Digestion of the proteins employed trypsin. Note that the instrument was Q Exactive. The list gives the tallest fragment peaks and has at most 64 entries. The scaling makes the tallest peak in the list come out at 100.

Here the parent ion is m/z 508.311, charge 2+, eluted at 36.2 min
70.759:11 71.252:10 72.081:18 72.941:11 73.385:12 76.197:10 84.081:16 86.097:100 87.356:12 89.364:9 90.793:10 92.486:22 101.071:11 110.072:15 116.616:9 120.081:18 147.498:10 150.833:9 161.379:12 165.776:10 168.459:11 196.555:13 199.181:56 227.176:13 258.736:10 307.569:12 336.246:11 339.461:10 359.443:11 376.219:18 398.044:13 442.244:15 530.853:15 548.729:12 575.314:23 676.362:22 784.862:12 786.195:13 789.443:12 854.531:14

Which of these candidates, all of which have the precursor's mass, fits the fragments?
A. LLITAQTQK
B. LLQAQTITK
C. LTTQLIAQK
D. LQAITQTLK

A fits best.

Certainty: confident, 99%
Marked peaks: 84.08 (Imm-K-NH3) | 86.10 (Imm-L/I) | 101.07 (Imm-Q) | 199.18 (a2) | 227.18 (b2) | 376.22 (y3) | 575.31 (y5) | 676.36 (y6) | 789.44 (y7)